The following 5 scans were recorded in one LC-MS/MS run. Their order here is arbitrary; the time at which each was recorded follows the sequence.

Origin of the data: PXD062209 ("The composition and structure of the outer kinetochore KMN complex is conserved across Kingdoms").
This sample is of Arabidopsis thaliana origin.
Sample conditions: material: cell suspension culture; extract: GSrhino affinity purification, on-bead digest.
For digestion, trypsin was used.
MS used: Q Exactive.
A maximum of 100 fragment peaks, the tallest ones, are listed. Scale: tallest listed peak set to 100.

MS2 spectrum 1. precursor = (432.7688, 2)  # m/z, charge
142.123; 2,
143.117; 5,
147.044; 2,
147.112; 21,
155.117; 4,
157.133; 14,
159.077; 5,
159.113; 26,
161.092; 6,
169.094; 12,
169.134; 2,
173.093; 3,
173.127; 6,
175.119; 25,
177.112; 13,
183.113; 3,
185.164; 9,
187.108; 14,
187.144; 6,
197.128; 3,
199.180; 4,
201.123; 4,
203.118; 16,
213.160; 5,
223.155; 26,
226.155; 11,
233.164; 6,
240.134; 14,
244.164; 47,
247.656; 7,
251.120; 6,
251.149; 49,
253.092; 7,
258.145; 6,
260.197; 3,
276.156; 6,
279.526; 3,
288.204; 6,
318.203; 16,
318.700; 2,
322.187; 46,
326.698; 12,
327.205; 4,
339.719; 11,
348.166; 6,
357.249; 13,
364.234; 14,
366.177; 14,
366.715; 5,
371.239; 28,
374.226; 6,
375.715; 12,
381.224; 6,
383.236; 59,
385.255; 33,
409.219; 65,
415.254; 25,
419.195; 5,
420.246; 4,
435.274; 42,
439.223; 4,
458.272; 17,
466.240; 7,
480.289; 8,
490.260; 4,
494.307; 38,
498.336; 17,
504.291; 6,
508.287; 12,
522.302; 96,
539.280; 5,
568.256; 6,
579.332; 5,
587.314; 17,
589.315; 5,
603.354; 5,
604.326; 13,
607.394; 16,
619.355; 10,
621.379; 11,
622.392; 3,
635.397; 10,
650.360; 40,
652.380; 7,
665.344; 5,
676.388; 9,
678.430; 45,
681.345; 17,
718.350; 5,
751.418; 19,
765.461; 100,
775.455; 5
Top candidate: VSAIHIPK
Reliability: 99%
Alternative assignments: none close
Explained peaks: y(7)+ = 765.46 | SAIH internal = 409.22 | y(7)++ = 383.24 | y(2)+ = 244.16 | AIH internal = 322.19 | y(6)+ = 678.43 | AIHI internal = 435.27 | y(4)+ = 494.31 | a(2)+ = 159.11 | y(1)+ = 147.11 | y(5)+ = 607.39 | IHI internal = 364.23 | b(3)-H2O+ = 240.13 | b(2)+ = 187.11 | y(3)+ = 357.25 | b(2)-H2O+ = 169.09 | b(5)+ = 508.29 | y(2)-H2O+ = 226.16 | y(6)++ = 339.72 | b(6)+ = 621.38 | a(5)+ = 480.29 | y(4)++ = 247.66 | b(3)+ = 258.15 | y(7)-H2O++ = 374.23 | b(6)-H2O+ = 603.35
tR = 24.1 min

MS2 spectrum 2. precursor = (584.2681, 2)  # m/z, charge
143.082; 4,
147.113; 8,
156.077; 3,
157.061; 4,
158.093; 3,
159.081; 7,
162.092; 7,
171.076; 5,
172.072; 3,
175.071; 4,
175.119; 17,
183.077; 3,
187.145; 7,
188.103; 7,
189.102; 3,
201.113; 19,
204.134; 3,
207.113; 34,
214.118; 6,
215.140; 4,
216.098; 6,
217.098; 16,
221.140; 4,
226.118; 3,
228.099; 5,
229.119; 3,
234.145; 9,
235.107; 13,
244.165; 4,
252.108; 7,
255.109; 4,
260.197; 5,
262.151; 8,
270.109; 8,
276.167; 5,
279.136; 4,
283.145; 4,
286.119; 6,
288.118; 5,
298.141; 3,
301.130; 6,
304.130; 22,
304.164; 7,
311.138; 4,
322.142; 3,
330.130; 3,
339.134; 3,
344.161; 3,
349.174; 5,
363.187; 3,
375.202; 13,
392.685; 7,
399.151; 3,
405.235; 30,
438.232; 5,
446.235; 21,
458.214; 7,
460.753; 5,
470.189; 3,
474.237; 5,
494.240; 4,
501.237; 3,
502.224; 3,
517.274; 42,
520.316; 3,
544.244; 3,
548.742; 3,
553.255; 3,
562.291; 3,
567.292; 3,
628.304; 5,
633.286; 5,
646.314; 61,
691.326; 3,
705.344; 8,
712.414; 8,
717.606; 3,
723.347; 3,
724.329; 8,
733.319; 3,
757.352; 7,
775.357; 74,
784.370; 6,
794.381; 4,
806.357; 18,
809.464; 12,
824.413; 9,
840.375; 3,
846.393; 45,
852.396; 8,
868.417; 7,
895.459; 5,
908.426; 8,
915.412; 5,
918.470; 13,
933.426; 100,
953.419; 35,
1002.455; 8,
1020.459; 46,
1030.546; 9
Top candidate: FSSAEEAAAER
Reliability: 99%
Alternative assignments: none close
Explained peaks: y(9)+ = 933.43 | y(7)+ = 775.36 | y(6)+ = 646.31 | y(10)+ = 1020.46 | y(8)+ = 846.39 | y(5)+ = 517.27 | a(2)+ = 207.11 | b(3)-H2O+ = 304.13 | y(4)+ = 446.24 | y(1)+ = 175.12 | b(2)-H2O+ = 217.10 | b(2)+ = 235.11 | y(3)+ = 375.20 | y(10)-H2O+ = 1002.46 | SAE-H2O internal = 270.11 | y(9)-H2O++ = 458.21 | y(7)-H2O+ = 757.35 | y(2)+ = 304.16 | AAA internal = 214.12 | y(9)-H2O+ = 915.41 | y(6)-H2O+ = 628.30 | SAE internal = 288.12 | SS internal = 175.07 | SS-H2O internal = 157.06 | AA internal = 143.08 | b(3)+ = 322.14 | y(10)-NH3++ = 502.22 | y(1)-NH3+ = 158.09 | AEE internal = 330.13
tR = 16.8 min

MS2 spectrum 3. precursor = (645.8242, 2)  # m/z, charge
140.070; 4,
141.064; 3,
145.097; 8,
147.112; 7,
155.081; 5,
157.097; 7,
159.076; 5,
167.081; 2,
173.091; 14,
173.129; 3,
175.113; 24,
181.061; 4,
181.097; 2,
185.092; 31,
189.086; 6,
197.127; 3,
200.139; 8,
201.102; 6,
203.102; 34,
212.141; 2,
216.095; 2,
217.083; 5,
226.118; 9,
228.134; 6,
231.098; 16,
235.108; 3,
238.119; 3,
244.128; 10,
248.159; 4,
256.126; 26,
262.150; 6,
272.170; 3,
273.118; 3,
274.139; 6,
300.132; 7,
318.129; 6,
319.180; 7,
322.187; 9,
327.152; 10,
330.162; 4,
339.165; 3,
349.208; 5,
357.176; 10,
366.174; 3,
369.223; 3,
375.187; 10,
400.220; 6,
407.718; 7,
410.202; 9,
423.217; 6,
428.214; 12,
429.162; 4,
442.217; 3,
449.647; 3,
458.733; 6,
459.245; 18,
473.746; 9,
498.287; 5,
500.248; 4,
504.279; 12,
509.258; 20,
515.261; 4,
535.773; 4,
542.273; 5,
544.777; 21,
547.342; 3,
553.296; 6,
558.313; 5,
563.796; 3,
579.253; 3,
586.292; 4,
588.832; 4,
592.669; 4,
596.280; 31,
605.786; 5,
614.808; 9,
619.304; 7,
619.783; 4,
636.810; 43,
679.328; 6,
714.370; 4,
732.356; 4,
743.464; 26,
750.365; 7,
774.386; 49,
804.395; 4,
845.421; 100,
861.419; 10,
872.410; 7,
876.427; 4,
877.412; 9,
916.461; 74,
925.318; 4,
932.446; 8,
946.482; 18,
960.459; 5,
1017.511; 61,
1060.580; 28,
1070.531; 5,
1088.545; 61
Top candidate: TTATAAESVHFR
Reliability: 99%
Alternative assignments: none close
Explained peaks: y(7)+ = 845.42 | y(8)+ = 916.46 | y(9)+ = 1017.51 | y(10)+ = 1088.55 | y(6)+ = 774.39 | b(2)+ = 203.10 | b(2)-H2O+ = 185.09 | b(3)-H2O+ = 256.13 | y(10)++ = 544.78 | y(9)++ = 509.26 | y(3)+ = 459.25 | TA internal = 173.09 | b(5)-H2O+ = 428.21 | b(4)-H2O+ = 357.18 | b(4)+ = 375.19 | ATA internal = 244.13 | y(2)+ = 322.19 | ATA-H2O internal = 226.12 | TA-CO internal = 145.10 | b(3)+ = 274.14 | y(8)++ = 458.73 | y(7)++ = 423.22 | ES-CO internal = 189.09 | y(4)+ = 558.31 | y(10)-H2O+ = 1070.53 | ES internal = 217.08 | TA-H2O internal = 155.08 | y(11)-H2O++ = 586.29 | y(10)-H2O++ = 535.77 | y(9)-H2O++ = 500.25 | y(3)-NH3+ = 442.22
tR = 22.7 min

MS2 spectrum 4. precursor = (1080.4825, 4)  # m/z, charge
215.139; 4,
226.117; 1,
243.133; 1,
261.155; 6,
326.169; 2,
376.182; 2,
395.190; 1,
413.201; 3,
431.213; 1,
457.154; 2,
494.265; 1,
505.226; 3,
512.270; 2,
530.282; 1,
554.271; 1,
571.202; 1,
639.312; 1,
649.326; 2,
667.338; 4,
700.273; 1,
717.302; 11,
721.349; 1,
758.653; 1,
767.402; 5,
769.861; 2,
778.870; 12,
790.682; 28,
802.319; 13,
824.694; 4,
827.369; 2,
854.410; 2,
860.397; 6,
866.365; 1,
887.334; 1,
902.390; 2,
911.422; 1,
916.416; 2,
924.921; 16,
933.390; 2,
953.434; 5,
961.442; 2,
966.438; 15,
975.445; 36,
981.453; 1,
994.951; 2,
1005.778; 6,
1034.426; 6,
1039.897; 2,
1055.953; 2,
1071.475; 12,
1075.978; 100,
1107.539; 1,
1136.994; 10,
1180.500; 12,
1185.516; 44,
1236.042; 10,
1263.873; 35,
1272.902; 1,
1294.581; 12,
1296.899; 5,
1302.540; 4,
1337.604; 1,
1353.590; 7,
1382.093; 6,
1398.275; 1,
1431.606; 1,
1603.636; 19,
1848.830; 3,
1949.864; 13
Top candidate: EITSVHIFNRDEDYETPPNTSAAKPQN[Deamidated]GGDTSEPDEDNK
Reliability: 98%
Alternative assignments: none close
Explained peaks: p-H2O++++ = 1075.98 | y(23)++ = 1185.52 | b(16)++ = 975.45 | y(34)+++ = 1263.87 | y(23)+++ = 790.68 | y(15)+ = 1603.64 | b(15)++ = 924.92 | b(16)-H2O++ = 966.44 | y(15)++ = 802.32 | b(16)+ = 1949.86 | b(13)++ = 778.87 | y(32)+++ = 1180.50 | b(23)++ = 1294.58 | y(6)+ = 717.30 | y(24)++ = 1236.04 | y(22)++ = 1136.99 | b(37)+++ = 1353.59 | b(14)++ = 860.40 | y(2)+ = 261.16 | y(9)+ = 1034.43 | y(26)++ = 1382.09 | y(35)+++ = 1296.90 | b(6)+ = 667.34 | a(2)+ = 215.14 | y(4)+ = 505.23 | b(15)+ = 1848.83 | b(4)-H2O+ = 413.20 | b(13)-H2O++ = 769.86 | b(15)-NH3++ = 916.42 | b(5)-H2O+ = 512.27 | b(6)-H2O+ = 649.33 | y(3)+ = 376.18 | b(3)-H2O+ = 326.17 | PDED internal = 457.15 | b(12)++ = 721.35 | b(2)+ = 243.13 | y(16)++ = 866.37 | b(4)+ = 431.21 | y(6)-NH3+ = 700.27 | PQ internal = 226.12 | b(5)+ = 530.28 | PDEDN internal = 571.20
tR = 33.7 min

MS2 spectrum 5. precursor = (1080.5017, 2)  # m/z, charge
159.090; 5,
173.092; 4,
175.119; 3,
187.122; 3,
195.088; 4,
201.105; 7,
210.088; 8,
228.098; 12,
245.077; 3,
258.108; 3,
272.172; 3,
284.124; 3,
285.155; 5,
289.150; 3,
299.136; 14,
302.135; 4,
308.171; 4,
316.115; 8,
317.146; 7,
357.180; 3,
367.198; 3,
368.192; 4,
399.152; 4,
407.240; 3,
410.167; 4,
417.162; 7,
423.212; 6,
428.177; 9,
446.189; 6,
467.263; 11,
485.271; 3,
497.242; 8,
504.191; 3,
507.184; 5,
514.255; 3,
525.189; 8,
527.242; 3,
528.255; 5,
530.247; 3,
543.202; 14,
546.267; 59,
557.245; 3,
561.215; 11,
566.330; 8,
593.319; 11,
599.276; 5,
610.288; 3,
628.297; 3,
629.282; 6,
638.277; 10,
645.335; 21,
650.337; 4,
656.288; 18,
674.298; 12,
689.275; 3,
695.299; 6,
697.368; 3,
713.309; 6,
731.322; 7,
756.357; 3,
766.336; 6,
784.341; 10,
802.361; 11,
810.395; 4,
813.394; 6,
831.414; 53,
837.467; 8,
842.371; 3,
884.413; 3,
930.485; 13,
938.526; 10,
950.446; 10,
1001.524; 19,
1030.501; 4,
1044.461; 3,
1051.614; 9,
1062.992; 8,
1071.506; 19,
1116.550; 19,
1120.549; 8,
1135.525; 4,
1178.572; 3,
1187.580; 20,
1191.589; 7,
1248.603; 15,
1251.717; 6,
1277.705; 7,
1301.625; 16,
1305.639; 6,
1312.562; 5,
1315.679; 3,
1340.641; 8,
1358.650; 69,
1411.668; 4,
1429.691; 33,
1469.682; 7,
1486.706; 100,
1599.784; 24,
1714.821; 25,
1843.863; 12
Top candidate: GSTAEDLGAGNADAVWVHGLGY
Reliability: 99%
Alternative assignments: none close
Explained peaks: y(15)+ = 1486.71 | y(13)+ = 1358.65 | y(5)+ = 546.27 | y(7)+ = 831.41 | y(14)+ = 1429.69 | y(17)+ = 1714.82 | y(16)+ = 1599.78 | y(6)+ = 645.34 | y(11)+ = 1187.58 | y(9)+ = 1001.52 | p-H2O++ = 1071.51 | y(10)+ = 1116.55 | b(7)-H2O+ = 656.29 | y(12)+ = 1301.63 | b(4)-H2O+ = 299.14 | b(6)-H2O+ = 543.20 | y(8)+ = 930.49 | b(3)-H2O+ = 228.10 | y(18)+ = 1843.86 | b(7)+ = 674.30 | b(6)+ = 561.22 | b(9)+ = 802.36 | b(9)-H2O+ = 784.34 | b(5)-H2O+ = 428.18 | AED internal = 316.12 | y(13)-H2O+ = 1340.64 | TAED internal = 417.16 | b(8)+ = 731.32 | y(15)-NH3+ = 1469.68 | b(4)+ = 317.15 | b(8)-H2O+ = 713.31 | WVH internal = 423.21 | b(5)+ = 446.19 | b(15)-NH3+ = 1312.56 | imm W = 159.09 | HG internal = 195.09 | HGL internal = 308.17 | TA internal = 173.09 | y(14)-H2O+ = 1411.67 | TAE internal = 302.14 | ADA internal = 258.11 | b(12)+ = 1044.46 | TAE-H2O internal = 284.12 | DLGA internal = 357.18 | ED internal = 245.08 | a(4)+ = 289.15 | VHGL internal = 407.24
tR = 43.4 min